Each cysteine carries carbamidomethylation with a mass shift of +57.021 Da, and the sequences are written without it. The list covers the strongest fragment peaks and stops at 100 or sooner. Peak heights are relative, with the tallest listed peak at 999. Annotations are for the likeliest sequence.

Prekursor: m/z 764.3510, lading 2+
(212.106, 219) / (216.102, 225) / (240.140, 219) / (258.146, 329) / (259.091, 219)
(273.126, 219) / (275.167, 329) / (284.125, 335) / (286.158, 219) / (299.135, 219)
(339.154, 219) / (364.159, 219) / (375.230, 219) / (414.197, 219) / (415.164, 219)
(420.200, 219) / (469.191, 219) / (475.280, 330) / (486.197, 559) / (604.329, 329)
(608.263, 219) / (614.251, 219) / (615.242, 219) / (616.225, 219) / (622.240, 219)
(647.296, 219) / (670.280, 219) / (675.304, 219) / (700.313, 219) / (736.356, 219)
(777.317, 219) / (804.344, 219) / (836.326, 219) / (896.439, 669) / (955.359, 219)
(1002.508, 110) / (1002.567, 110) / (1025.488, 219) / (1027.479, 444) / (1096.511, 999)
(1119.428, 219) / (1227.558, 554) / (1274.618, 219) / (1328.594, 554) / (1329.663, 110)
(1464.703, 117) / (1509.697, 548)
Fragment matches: 258.146 is y_2-NH3, 259.091 is int. EE, 275.167 is y_2, 284.125 is b_3-NH3, 415.164 is b_4-NH3, 475.280 is y_4, 486.197 is b_5-NH3, 604.329 is y_5, 614.251 is b_6-H2O, 615.242 is b_6-NH3, 700.313 is y_12++, 777.317 is b_7-H2O, 896.439 is y_7, 1025.488 is y_8, 1096.511 is y_9, 1227.558 is y_10, 1328.594 is y_11
Hits: {"QATMAEYEETVQK": "99%"}
PTMs: none
Theoretical neutral mass: 1526.6923 Da
Precursor mass error: -3.2 ppm
Cleavages seen: 9 of 12
Order not fixed by the main ion series: Y7-E8, T10-V11, Q12-K13

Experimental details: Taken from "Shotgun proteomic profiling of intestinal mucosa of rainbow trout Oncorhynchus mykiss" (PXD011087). The sample was sourced from Oncorhynchus mykiss. Recorded for this sample: material: posterior intestinal mucosa; treatment: Yersinia ruckeri biotype 2 (A7959-11) bath exposure; time: 3 days post exposure; extract: FASP tryptic digest. The protease used was trypsin. The mass spectrometer was TripleTOF 5600.